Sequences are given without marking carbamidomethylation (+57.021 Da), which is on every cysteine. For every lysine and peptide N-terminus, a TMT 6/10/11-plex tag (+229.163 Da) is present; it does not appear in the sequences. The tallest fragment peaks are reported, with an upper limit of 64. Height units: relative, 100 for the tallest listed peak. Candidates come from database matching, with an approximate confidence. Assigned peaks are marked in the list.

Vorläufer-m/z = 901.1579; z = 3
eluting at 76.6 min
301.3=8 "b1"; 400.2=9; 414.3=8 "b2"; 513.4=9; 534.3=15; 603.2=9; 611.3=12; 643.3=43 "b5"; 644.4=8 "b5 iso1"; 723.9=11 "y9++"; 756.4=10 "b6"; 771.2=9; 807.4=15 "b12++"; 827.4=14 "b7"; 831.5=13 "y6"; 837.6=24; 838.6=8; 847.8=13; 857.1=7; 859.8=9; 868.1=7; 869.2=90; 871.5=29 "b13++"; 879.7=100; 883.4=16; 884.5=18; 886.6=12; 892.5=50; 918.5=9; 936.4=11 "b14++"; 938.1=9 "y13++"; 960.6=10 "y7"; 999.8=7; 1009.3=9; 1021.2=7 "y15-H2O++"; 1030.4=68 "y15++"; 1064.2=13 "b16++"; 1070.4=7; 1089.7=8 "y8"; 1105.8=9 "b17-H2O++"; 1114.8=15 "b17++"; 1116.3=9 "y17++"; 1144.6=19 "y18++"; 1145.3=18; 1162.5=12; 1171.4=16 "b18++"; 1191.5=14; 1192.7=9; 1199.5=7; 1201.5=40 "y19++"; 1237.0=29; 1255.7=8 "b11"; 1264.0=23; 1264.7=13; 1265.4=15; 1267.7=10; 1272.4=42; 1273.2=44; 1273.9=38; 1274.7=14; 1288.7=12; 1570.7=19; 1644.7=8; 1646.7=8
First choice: ALGGDLASINNKEEQQTIWR
Posterior probability: 0.99
Calculated monoisotopic mass: 2700.4601 Da
Precursor error: -3.0 ppm
Share of listed intensity explained: 34%
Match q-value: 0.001
Taxon: Homo sapiens
Residues the ladder does not order: G4-D5, S8-N11, W19-R20

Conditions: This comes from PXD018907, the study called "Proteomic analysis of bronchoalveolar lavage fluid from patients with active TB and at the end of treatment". Source organism: Homo sapiens. Experimental condition: material: bronchoalveolar lavage fluid supernatant; mixed groups: active TB pretreatment and end of treatment in one TMT set; extract: albumin and IgG depleted, C18 StageTip fractionated peptides; fraction: fraction 5. The proteins were cleaved with trypsin. Instrument = Orbitrap Fusion Lumos; fragmentation = CID. The fragment scans are low resolution (about ±0.5 m/z).